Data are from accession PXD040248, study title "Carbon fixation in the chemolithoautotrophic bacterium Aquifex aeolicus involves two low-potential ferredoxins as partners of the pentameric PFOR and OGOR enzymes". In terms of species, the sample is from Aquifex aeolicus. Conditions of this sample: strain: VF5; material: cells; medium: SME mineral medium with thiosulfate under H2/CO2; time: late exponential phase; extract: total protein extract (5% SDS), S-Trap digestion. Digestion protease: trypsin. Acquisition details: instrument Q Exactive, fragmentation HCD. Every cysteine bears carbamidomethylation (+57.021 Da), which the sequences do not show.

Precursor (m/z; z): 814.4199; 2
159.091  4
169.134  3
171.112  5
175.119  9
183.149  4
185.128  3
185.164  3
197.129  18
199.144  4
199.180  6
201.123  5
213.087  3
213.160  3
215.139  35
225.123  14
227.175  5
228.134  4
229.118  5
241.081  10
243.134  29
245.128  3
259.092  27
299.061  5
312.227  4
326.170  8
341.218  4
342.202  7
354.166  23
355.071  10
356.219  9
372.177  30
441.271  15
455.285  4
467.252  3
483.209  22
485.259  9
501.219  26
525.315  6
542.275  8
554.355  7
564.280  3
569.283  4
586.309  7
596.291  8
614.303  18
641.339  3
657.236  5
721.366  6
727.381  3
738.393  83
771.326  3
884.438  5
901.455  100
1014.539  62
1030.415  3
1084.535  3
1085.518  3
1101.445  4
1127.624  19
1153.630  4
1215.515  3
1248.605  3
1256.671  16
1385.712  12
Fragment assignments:
y1 +R: 175.119
y4 +GFY: 542.275
y5 +V: 641.339
y6 +P: 738.393
y7 +Y: 901.455
y8 +I: 1014.539
y9 +L: 1127.624
y10 +E: 1256.671
y11 +E: 1385.712
b2 +EI: 243.134
b3 +E: 372.177
b4 +E: 501.219
b5 +L: 614.303
b6 +I: 727.381
y6-NH3: 721.366
y7-NH3: 884.438
b2-H2O: 225.123
b3-H2O: 354.166
b4-H2O: 483.209
b5-H2O: 596.291
a2: 215.139
a5: 586.309
int(PV-CO): 169.134
int(PV): 197.129
int(LI-CO): 199.180
int(LI): 227.175
int(EE-H2O): 241.081
int(EE): 259.092
int(ELI): 356.219
int(IEEL): 485.259
int(PVGFY): 564.280
Possible sequences: {"EIEELIYPVGFYR": "99%"}
Molecular formula: C78H114N16O22
Calculated mass: 1626.8294 Da
Matched intensity: 80%
Backbone bonds with an ion: 9 of 12
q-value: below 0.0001
Protein match: Endonuclease III (mutY1, O66636)
Protein positions: 77-89
Species: Aquifex aeolicus
Neutral mass: 1626.825 Da